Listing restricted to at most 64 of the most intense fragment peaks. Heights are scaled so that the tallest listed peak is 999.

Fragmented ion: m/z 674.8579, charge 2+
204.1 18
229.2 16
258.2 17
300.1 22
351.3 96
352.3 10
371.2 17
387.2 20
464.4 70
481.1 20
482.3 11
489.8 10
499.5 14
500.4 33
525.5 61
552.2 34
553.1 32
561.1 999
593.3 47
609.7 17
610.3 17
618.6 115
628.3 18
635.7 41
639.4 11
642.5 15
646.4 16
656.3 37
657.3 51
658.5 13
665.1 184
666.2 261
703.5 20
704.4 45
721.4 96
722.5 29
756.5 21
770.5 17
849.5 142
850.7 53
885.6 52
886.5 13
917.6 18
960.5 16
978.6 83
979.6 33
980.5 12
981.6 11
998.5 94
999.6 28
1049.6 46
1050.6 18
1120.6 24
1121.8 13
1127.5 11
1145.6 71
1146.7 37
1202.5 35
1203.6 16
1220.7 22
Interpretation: LDAAEKQEIFGK (confidence 99%)
Chemical formula: C60H97N15O20 | Mass error: -1.6 ppm | Bond coverage: 11 of 11 | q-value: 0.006 | Order not shown by the fragments: none
Fragment ions:
y10++: 561.1
prec-H2O++: 666.2
y7: 849.5
y11++: 618.6
y6: 721.4
y3: 351.3
b9: 998.5
y8: 978.6
b10: 1145.6
y4: 464.4
y9++: 525.5
y7 isotope: 850.7
b8: 885.6
y5: 593.3
y9: 1049.6
y6-NH3: 704.4
b10 isotope: 1146.7
b11: 1202.5
y8 isotope: 979.6
b5: 500.4
y6 isotope: 722.5
b9 isotope: 999.6
y10: 1120.6
b3: 300.1
b7: 756.5
y6-H2O: 703.5
y2: 204.1
b6: 628.3
y9 isotope: 1050.6
b11 isotope: 1203.6
y10 isotope: 1121.8
b8 isotope: 886.5
y3 isotope: 352.3

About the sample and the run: The sample analysed here came from Bacteroides thetaiotaomicron. The sample: strain: 3731. The digesting enzyme was trypsin. These are CID spectra acquired on LTQ Orbitrap Classic. Expect fragment mass errors of up to 0.5 m/z.